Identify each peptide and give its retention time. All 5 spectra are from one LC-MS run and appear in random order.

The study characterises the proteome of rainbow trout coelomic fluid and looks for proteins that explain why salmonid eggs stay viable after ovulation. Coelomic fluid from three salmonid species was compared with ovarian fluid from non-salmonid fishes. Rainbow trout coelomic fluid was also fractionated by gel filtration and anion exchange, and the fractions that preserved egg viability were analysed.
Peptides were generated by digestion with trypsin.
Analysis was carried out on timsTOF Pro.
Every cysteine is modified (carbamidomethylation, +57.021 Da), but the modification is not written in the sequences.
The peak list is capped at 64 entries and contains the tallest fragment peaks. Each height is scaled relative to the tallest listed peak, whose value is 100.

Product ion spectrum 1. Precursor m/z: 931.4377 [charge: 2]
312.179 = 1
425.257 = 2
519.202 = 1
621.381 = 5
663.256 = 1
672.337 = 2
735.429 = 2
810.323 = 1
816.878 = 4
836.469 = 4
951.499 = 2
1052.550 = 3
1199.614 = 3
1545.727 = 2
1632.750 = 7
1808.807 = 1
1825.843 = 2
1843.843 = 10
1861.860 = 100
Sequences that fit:
1. TQSSDGSFTDTNPVIHR	0.99
Peak annotations:
| m/z | ion |
|---|---|
| 312.179 | y2 |
| 425.257 | y3 |
| 519.202 | b5 |
| 621.381 | y5 |
| 663.256 | b7 |
| 672.337 | y12++ |
| 735.429 | y6 |
| 810.323 | b8 |
| 816.878 | y15++ |
| 836.469 | y7 |
| 951.499 | y8 |
| 1052.550 | y9 |
| 1199.614 | y10 |
| 1545.727 | y14 |
| 1632.750 | y15 |
| 1861.860 | prec |
tR = 33.7 min

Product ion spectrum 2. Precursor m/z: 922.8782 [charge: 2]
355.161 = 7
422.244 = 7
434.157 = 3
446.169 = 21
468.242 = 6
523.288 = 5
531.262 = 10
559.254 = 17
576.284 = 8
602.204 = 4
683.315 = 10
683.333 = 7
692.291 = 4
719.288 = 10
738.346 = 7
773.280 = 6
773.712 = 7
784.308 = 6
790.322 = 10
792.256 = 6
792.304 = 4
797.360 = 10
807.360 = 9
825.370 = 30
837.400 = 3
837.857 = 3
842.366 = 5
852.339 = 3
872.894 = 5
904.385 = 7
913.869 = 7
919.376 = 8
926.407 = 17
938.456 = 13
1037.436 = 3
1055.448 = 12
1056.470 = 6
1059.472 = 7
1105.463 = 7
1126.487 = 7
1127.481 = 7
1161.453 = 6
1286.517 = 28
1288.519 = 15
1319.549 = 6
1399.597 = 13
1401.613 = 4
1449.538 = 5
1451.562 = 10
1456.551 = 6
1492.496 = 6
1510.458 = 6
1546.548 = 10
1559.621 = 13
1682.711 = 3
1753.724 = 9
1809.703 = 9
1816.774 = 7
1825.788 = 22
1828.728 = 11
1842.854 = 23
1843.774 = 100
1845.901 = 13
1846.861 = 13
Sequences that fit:
1. GDLCLCAEENCTFQK	0.99
Peak annotations:
| m/z | ion |
|---|---|
| 422.244 | y3 |
| 446.169 | b4 |
| 523.288 | y4 |
| 531.262 | a5 |
| 559.254 | b5 |
| 683.315 | y5 |
| 719.288 | b6 |
| 790.322 | b7 |
| 797.360 | y6 |
| 913.869 | prec-H2O++ |
| 919.376 | b8 |
| 926.407 | y7 |
| 1037.436 | y8-H2O |
| 1055.448 | y8 |
| 1126.487 | y9 |
| 1127.481 | y9 isotope |
| 1286.517 | y10 |
| 1399.597 | y11 |
| 1559.621 | y12 |
tR = 49.2 min

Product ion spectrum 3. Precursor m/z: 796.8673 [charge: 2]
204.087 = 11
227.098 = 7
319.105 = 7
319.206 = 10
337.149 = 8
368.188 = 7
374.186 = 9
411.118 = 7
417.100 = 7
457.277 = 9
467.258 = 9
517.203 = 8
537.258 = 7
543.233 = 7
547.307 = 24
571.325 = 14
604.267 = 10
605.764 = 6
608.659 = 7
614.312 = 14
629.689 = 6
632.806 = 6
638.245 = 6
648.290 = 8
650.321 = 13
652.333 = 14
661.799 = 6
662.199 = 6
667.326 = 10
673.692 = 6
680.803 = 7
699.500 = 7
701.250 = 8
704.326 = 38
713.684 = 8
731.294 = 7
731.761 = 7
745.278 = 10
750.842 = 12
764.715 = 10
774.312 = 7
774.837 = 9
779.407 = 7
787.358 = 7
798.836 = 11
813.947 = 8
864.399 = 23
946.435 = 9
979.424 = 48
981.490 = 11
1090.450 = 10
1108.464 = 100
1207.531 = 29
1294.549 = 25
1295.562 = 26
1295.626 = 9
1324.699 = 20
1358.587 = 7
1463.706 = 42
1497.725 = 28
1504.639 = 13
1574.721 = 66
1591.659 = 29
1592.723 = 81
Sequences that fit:
1. GQISVEDDSDDITAK	0.99
Peak annotations:
| m/z | ion |
|---|---|
| 368.188 | b4-H2O |
| 467.258 | b5-H2O |
| 547.307 | y5 |
| 604.267 | y11++ |
| 614.312 | b6 |
| 704.326 | y13++ |
| 864.399 | y8 |
| 979.424 | y9 |
| 1090.450 | y10-H2O |
| 1108.464 | y10 |
| 1207.531 | y11 |
| 1294.549 | y12 |
| 1295.562 | y12 isotope |
| 1592.723 | prec |
tR = 37.0 min

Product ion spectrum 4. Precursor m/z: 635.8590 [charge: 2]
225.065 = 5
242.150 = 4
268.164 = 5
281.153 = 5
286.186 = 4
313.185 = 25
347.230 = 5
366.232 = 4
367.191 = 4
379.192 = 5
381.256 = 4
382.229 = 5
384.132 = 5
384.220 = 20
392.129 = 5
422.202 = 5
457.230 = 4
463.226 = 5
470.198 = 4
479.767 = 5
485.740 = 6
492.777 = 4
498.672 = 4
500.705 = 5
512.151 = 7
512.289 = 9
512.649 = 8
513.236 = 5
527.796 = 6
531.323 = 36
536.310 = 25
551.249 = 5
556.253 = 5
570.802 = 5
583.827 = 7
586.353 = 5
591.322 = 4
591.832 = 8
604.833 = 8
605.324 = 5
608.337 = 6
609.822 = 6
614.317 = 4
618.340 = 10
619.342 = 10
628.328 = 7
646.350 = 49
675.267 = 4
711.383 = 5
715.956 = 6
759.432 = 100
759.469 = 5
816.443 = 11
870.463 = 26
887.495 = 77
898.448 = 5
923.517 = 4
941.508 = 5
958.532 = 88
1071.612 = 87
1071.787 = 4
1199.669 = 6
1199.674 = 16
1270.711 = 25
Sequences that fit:
1. AQLAQLDEVKR	0.99
Peak annotations:
| m/z | ion |
|---|---|
| 242.150 | int(QL) |
| 286.186 | y2-NH3 |
| 313.185 | b3 |
| 367.191 | b4-NH3 |
| 384.220 | b4 |
| 457.230 | int(LDEV) |
| 479.767 | y8++ |
| 512.289 | b5 |
| 527.796 | y9-NH3++ |
| 531.323 | y4 |
| 536.310 | y9++ |
| 591.832 | y10-NH3++ |
| 608.337 | b6-NH3 |
| 646.350 | y5 |
| 759.432 | y6 |
| 870.463 | y7-NH3 |
| 887.495 | y7 |
| 941.508 | y8-NH3 |
| 958.532 | y8 |
| 1071.612 | y9 |
| 1199.674 | y10 |
| 1270.711 | prec |
tR = 27.2 min

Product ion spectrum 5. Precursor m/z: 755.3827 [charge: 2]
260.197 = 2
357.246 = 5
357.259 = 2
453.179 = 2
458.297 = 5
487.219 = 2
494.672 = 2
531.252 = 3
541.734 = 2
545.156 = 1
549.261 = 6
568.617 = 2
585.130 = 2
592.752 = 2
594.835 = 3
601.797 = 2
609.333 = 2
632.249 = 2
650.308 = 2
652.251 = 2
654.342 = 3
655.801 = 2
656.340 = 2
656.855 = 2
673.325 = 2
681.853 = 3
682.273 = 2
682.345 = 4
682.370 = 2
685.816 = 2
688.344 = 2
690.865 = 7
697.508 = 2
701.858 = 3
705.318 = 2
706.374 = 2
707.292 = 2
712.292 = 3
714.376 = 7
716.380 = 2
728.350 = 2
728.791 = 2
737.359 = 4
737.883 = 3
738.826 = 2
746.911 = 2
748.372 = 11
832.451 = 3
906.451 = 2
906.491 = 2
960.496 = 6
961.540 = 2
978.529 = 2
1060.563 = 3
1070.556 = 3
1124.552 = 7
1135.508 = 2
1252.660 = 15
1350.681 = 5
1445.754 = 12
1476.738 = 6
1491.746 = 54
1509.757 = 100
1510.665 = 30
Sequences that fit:
1. EQKYEM[+15.9949]NLTPIK	0.99
Peak annotations:
| m/z | ion |
|---|---|
| 260.197 | y2 |
| 357.246 | y3 |
| 458.297 | y4 |
| 531.252 | b4-H2O |
| 549.261 | b4 |
| 673.325 | b11-H2O++ |
| 681.853 | y11-H2O++ |
| 682.345 | b11++ |
| 690.865 | y11++ |
| 832.451 | y7 |
| 1060.563 | y9-CH4SO |
| 1124.552 | y9 |
| 1135.508 | b9-H2O |
| 1252.660 | y10 |
| 1509.757 | prec |
tR = 27.8 min